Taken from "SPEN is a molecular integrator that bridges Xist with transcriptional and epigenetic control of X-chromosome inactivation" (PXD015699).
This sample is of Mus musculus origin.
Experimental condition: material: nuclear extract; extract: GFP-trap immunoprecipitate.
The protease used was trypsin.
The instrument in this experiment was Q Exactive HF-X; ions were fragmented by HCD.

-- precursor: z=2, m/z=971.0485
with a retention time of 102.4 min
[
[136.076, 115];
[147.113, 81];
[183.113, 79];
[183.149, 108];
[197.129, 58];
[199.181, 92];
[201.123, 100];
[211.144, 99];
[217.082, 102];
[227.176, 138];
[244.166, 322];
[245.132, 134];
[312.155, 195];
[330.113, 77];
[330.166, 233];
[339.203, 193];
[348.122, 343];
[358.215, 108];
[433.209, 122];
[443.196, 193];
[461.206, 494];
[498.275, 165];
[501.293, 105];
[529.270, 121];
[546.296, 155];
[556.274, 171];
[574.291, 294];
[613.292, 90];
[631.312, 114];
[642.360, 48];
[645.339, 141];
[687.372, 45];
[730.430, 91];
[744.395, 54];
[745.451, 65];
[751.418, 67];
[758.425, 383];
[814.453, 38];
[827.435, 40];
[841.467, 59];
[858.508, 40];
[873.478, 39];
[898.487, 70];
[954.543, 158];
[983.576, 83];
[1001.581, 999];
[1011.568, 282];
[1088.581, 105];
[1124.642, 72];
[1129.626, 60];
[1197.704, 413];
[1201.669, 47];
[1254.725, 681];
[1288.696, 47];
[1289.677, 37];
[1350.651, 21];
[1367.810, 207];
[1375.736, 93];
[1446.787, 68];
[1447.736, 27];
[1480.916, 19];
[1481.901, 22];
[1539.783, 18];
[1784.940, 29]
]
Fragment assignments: 147.11: y1 | 244.17: y2 | 1001.58: y9 | 501.29: y9++ | 1197.70: y11 | 1254.73: y12 | 1367.81: y13 | 201.12: b2 | 330.17: b3 | 461.21: b4 | 574.29: b5 | 687.37: b6 | 744.40: b7 | 183.11: b2-H2O | 312.16: b3-H2O | 443.20: b4-H2O | 433.21: a4 | 546.30: a5 | 183.15: internal LP-CO | 197.13: internal PV | 211.14: internal LP | 217.08: internal SE | 245.13: internal ML | 330.11: internal SEM-H2O | 348.12: internal SEM | 358.22: internal MLL | 498.28: internal PPGFV | 645.34: internal PPGFVF
Interpretation: ISEMLLGPVPPGFVFLPK, confident, 99%
PTMs: none
Monoisotopic mass: 1940.0845 Da
Precursor mass error: -1.1 ppm
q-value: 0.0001
Source protein: tRNA-dihydrouridine(47) synthase [NAD(P)(+)]-like (Dus3l, Q91XI1)
Residues: 613-630
Species: Mus musculus
Neutral mass: 1940.082 Da
Stretches of unproven order: I1-S2, P8-V9, P10-L16
Probable co-eluting peptide: ILLSQTTGMAIPLQASSLDDISLLSTPK (3+, m/z 971.87): 227.18: b2 | 745.45: y7 | 1088.58: y10 | 1129.63: b11 | 1201.67: y11 | 1288.70: y12 | 1375.74: y13